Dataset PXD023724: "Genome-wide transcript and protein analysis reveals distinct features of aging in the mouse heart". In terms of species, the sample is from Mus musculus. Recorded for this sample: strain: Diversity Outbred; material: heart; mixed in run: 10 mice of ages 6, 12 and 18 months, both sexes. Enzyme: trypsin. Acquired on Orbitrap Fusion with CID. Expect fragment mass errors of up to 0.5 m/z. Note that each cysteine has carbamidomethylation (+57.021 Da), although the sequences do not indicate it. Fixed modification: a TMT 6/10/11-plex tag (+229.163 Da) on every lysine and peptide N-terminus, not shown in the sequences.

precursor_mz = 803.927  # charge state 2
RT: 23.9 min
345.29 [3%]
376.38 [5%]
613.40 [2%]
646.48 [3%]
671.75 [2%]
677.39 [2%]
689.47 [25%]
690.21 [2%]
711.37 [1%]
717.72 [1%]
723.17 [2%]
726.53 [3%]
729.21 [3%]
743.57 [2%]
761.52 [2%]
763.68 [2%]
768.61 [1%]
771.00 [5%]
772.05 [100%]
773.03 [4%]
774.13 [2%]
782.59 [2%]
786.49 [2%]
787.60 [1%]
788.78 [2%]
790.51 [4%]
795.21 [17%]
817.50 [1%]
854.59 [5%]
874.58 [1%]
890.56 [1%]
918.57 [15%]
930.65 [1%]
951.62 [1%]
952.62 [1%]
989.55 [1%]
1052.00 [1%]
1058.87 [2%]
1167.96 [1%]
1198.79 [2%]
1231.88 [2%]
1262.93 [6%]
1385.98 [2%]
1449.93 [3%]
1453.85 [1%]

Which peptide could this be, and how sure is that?
DGM(ox)QLQPSEK (firm, 99%)

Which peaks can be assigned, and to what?
689.47 [y4+], 795.21 [prec-H2O++], 918.57 [b6+], 1262.93 [y9+], 376.38 [y1+], 790.51 [b5+], 345.29 [b1+], 1231.88 [b9+], 677.39 [b4+], 1058.87 [y7+]

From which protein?
Obscurin (Obscn, A2AAJ9), residues 2367 to 2376.

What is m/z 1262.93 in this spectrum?
The peak at m/z 1262.93 belongs to y9+, i.e. the last 9 residues (GMQLQPSEK), charge 1+.

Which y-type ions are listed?
y1, y4, y7 and y9.

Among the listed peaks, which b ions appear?
b1, b4, b5, b6 and b9.